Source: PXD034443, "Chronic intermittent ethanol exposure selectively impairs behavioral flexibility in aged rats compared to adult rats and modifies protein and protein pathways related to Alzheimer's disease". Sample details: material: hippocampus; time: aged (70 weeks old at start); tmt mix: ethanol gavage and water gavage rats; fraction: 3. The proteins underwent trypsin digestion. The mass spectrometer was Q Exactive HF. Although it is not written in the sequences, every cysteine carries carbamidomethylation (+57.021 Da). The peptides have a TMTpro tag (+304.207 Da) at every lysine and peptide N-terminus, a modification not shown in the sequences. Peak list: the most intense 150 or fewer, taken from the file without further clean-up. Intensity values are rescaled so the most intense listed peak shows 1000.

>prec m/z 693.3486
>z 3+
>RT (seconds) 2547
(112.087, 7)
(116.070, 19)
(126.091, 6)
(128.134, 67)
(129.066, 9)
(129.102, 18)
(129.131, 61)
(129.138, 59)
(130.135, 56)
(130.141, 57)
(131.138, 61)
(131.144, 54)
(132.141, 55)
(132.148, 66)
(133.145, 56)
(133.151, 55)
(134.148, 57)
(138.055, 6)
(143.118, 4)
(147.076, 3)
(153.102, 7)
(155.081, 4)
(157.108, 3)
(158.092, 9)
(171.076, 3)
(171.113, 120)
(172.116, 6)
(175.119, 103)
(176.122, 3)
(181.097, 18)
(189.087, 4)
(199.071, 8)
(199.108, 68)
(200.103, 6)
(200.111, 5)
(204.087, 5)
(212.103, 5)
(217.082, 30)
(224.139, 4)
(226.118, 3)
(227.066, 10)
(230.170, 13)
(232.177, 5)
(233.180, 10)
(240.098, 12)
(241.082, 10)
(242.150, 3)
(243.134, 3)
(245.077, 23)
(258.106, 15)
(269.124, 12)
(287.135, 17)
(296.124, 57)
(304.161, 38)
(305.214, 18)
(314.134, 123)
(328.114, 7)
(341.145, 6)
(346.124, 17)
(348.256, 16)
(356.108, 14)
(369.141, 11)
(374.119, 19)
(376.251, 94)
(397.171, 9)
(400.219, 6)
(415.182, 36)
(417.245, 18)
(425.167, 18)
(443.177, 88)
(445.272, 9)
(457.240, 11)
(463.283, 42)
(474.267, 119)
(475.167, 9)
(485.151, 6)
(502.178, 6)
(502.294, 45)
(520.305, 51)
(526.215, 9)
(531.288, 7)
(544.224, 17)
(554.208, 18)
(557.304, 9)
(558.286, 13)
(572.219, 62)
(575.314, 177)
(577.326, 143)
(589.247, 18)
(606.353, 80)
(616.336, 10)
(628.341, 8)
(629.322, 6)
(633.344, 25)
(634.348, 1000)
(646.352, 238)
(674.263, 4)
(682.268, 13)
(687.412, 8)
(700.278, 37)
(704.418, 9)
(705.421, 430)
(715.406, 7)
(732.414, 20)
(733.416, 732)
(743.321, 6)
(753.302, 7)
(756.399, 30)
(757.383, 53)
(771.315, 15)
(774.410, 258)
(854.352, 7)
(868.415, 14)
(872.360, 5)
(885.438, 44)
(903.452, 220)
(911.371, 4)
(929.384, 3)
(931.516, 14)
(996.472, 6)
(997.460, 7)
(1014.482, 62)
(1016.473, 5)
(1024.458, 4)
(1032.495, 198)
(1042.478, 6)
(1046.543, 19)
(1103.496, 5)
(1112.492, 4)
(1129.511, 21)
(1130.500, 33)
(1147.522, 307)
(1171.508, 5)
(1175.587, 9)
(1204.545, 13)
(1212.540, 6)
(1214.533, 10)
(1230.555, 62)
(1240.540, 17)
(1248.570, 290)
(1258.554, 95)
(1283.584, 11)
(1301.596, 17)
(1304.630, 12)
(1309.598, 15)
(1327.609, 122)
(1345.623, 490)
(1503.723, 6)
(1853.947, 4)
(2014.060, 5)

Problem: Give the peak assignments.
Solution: {"175.119": "y1+", "304.161": "y2+", "417.245": "y3+", "474.267": "y4+", "575.314": "y5+", "646.352": "y6+", "774.410": "y7+", "903.452": "y8+", "1032.495": "y9+", "1147.522": "y10+", "1248.570": "y11+", "1345.623": "y12+", "376.251": "b1+", "463.283": "b2+", "520.305": "b3+", "577.326": "b4+", "634.348": "b5+", "733.416": "b6+", "931.516": "b8+", "1046.543": "b9+", "1175.587": "b10+", "1304.630": "b11+", "1503.723": "b13+", "157.108": "y1-H2O+", "158.092": "y1-NH3+", "287.135": "y2-NH3+", "400.219": "y3-NH3+", "457.240": "y4-NH3+", "557.304": "y5-H2O+", "558.286": "y5-NH3+", "628.341": "y6-H2O+", "629.322": "y6-NH3+", "756.399": "y7-H2O+", "757.383": "y7-NH3+", "885.438": "y8-H2O+", "1014.482": "y9-H2O+", "1129.511": "y10-H2O+", "1130.500": "y10-NH3+", "1230.555": "y11-H2O+", "1327.609": "y12-H2O+", "445.272": "b2-H2O+", "502.294": "b3-H2O+", "616.336": "b5-H2O+", "715.406": "b6-H2O+", "348.256": "a1+", "606.353": "a5+", "705.421": "a6+", "143.118": "internal-GL-CO", "171.113": "internal-GL", "181.097": "internal-PT-H2O", "189.087": "internal-TD-CO", "199.071": "internal-TD-H2O", "199.108": "internal-PT", "200.103": "internal-QA", "217.082": "internal-TD", "227.066": "internal-DE-H2O", "240.098": "internal-EQ-H2O", "243.134": "internal-LE", "245.077": "internal-DE", "258.106": "internal-EQ", "296.124": "internal-PTD-H2O", "314.134": "internal-PTD", "328.114": "internal-TDE-H2O", "346.124": "internal-TDE", "356.108": "internal-DEE-H2O", "374.119": "internal-DEE", "443.177": "internal-PTDE", "475.167": "internal-TDEE", "502.178": "internal-DEEQ", "572.219": "internal-PTDEE", "700.278": "internal-PTDEEQ", "112.087": "imm. R-NH3", "305.214": "whole tag", "128.134": "reporter", "129.131": "reporter", "129.138": "reporter", "130.135": "reporter", "130.141": "reporter", "131.138": "reporter", "131.144": "reporter", "132.141": "reporter", "132.148": "reporter", "133.145": "reporter", "133.151": "reporter", "134.148": "reporter", "172.116": "internal-GL isotope", "176.122": "y1+ isotope", "200.111": "internal-PT isotope"}

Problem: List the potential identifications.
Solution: ASGGGVPTDEEQATGLER
Reliability: 99%
Not ruled out: none found

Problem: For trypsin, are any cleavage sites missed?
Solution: No missed cleavages.

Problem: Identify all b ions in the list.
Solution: b1, b2, b3, b4, b5, b6, b8, b9, b10, b11 and b13.

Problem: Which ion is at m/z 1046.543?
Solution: The signal at m/z 1046.543 is annotated b9+: the first 9 residues (ASGGGVPTD), charge 1+.